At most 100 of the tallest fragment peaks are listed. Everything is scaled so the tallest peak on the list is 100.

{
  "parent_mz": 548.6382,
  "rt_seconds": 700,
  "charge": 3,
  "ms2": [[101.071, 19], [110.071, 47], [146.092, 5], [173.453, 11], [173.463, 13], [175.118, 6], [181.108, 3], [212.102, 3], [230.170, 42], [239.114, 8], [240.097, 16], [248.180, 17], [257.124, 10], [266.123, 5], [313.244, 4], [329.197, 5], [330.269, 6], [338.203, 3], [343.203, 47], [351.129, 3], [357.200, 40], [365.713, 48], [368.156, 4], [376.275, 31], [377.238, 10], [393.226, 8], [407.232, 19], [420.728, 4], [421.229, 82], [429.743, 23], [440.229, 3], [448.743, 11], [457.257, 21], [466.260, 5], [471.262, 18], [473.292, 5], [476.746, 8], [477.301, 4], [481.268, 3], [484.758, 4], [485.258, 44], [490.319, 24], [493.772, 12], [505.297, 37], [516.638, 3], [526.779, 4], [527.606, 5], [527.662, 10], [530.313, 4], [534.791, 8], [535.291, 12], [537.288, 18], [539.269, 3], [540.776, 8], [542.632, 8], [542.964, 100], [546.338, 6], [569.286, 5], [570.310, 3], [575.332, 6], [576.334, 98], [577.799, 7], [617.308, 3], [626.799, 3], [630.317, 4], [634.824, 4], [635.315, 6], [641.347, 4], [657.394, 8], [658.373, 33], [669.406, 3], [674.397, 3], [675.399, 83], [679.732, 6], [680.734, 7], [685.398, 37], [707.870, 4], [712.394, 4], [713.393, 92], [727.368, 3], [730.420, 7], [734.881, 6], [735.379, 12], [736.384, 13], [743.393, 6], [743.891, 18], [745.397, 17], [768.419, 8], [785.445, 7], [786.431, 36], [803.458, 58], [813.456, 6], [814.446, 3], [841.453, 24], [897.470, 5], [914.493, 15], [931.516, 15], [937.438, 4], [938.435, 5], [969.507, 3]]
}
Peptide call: (tmt)-FQAHQQQGNK(tmt) [0.99]
Elemental formula: C66[13C]8H116N20[15N]2O20
Monoisotopic mass: 1642.8945 Da
Cleavages seen: 8 of 9
Protein: Guanine nucleotide-exchange factor SEC12 (PREB, Q9HCU5)
Observed mass: 1642.893 Da
Residues whose order the peaks leave open: Q7-G8
Assignments: 376.275: y1, 490.319: y2, 675.399: y4, 338.203: y4++, 803.458: y5, 931.516: y6, 466.260: y6++, 534.791: y7++, 570.310: y8++, 377.238: b1, 505.297: b2, 576.334: b3, 713.393: b4, 357.200: b4++, 841.453: b5, 421.229: b5++, 969.507: b6, 485.258: b6++, 577.799: b8++, 634.824: b9++, 473.292: y2-NH3, 530.313: y3-NH3, 658.373: y4-NH3, 786.431: y5-NH3, 914.493: y6-NH3, 476.746: b6-NH3++, 540.776: b7-NH3++, 569.286: b8-NH3++, 477.301: a2, 685.398: a4, 813.456: a5, 542.632: parent-H2O+++, 542.964: parent-NH3+++, 257.124: QQ internal, 266.123: HQ internal, 101.071: imm. Q, 110.071: imm. H, 230.170: cleaved tag

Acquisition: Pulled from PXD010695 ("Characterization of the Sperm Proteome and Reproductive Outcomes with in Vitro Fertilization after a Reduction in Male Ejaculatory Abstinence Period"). Taxonomy: Homo sapiens. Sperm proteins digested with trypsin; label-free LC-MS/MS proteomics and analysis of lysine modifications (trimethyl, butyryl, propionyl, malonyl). Sample details: material: sperm from semen; clinical group: normal. The digest was prepared with trypsin. Measured on Orbitrap Fusion (HCD).